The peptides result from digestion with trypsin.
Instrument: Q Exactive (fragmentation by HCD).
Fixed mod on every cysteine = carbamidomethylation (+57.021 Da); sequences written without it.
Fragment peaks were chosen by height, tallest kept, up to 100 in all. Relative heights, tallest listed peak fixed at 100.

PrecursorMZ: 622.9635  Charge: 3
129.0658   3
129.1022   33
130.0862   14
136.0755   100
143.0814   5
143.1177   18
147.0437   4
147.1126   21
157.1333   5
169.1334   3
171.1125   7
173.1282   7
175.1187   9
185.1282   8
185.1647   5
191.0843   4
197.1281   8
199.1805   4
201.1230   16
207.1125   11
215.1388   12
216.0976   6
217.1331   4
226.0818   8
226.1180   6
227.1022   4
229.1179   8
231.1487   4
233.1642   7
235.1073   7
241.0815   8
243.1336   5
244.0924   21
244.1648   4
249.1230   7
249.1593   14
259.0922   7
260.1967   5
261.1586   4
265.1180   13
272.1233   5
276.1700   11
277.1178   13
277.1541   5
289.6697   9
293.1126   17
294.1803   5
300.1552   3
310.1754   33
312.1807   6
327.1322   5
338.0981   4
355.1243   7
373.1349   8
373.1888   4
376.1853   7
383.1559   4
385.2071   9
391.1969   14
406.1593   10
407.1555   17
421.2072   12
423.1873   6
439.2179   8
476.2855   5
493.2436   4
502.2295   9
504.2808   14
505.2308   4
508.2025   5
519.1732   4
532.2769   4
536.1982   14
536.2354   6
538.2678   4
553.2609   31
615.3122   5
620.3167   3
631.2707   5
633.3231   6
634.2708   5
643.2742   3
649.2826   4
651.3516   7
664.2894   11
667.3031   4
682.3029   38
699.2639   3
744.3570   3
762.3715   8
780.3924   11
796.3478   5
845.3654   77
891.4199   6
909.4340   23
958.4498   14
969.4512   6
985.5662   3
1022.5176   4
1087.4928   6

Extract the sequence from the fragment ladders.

The precursor m/z of 622.9635 at charge 3+ translates to a neutral mass of 1865.869 Da.

The y-ion series, read from the C-terminus, with a start of 19.018 (water plus a proton):
y1 147.1126: +128.0948 = K
y2 310.1754: +163.0628 = Y
y3 439.2179: +129.0425 = E
y4 553.2609: +114.0430 = N
y5 682.3029: +129.0420 = E
y6 845.3654: +163.0625 = Y
y7 958.4498: +113.0844 = L/I
y8 1087.4928: +129.0430 = E
Gap between the last y ion and the whole peptide (MH+): 779.38 = a gap, not read here

Reading the b ions from the N-terminus, with a proton (1.007) as the start:
b2 276.1700: +275.1627 = a gap that fits F + K (order open)
b3 391.1969: +115.0269 = D
b4 504.2808: +113.0839 = L/I
b5 651.3516: +147.0708 = F
b6 780.3924: +129.0408 = maybe E
b7 909.4340: +129.0416 = E
b8 1022.5176: +113.0836 = L/I

Partial sequence: [275.1627]DLF[129.0408]ELYENEYK. Read L as L or I.

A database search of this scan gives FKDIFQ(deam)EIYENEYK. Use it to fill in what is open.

- FK: calculated 275.163, observed 275.1627
- Q(deam): calculated 129.043, observed 129.0408
Calculated mass 1865.872 Da; observed 1865.869 Da.

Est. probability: 0.99
Fragment matches: 147.1126 is y1+, 310.1754 is y2+, 439.2179 is y3+, 553.2609 is y4+, 682.3029 is y5+, 845.3654 is y6+, 423.1873 is y6++, 958.4498 is y7+, 1087.4928 is y8+, 276.1700 is b2+, 391.1969 is b3+, 504.2808 is b4+, 651.3516 is b5+, 780.3924 is b6+, 909.4340 is b7+, 1022.5176 is b8+, 129.1022 is y1-H2O+, 130.0862 is y1-NH3+, 421.2072 is y3-H2O+, 536.2354 is y4-NH3+, 664.2894 is y5-H2O+, 373.1888 is b3-H2O+, 891.4199 is b7-H2O+, 476.2855 is a4+, 201.1230 is int(DI-CO), 215.1388 is int(EI-CO), 216.0976 is int(EN-CO), 226.0818 is int(EN-H2O), 229.1179 is int(DI), 233.1642 is int(IF-CO), 241.0815 is int(Q(deam)E-H2O), 243.1336 is int(EI), 244.0924 is int(EN), 249.1230 is int(FQ(deam)-CO), 249.1593 is int(IY-CO), 259.0922 is int(Q(deam)E), 261.1586 is int(IF), 265.1180 is int(YE-CO), 277.1178 is int(FQ(deam)), 277.1541 is int(IY), 293.1126 is int(YE), 355.1243 is int(ENE-H2O), 373.1349 is int(ENE), 376.1853 is int(DIF), 406.1593 is int(FQ(deam)E), 407.1555 is int(YEN), 505.2308 is int(DIFQ(deam)), 536.1982 is int(YENE), 136.0755 is imm. Y